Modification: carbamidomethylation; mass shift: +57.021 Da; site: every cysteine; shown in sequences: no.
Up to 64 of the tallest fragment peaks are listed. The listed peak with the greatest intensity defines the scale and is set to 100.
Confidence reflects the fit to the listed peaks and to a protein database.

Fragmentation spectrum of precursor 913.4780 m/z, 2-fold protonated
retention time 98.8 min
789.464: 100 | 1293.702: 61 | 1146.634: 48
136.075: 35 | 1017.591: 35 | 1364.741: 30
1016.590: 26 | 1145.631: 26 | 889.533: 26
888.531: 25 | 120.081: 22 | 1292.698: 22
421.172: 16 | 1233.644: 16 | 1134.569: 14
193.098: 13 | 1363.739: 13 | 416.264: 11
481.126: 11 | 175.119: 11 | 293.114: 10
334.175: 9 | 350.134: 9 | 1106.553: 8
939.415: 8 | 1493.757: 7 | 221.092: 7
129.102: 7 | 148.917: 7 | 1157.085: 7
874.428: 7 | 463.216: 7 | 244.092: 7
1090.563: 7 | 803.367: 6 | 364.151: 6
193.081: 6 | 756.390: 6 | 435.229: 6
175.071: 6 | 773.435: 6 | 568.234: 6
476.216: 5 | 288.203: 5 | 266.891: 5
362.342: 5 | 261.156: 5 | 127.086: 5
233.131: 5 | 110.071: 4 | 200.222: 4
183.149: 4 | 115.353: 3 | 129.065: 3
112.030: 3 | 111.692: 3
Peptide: IGYEAFEQVPYLQIR
Assignment confidence: 99%
Not ruled out: none close
Formula: C86H128N20O24 | Explained intensity: 52% | Bonds covered: 10 of 14 | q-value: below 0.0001 | Protein's organism: Pisum sativum | Neutral mass: 1824.941 Da
Peak assignments:
y6	789.464
immonium Y	136.075
y8	1016.590
y9	1145.631
y7+i	889.533
y7	888.531
immonium F	120.081
y10	1292.698
internal GYEA	421.172
internal GY-CO	193.098
y11	1363.739
y3	416.264
y1	175.119
internal YE	293.114
b3	334.175
internal GYE	350.134
internal GY	221.092
b4	463.216
internal YEA	364.151
internal AFEQ	476.216
y2	288.203

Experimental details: Sample species: Lathyrus oleraceus. Enzymatic digestion was performed using trypsin. Mass spectrometer: Orbitrap Eclipse.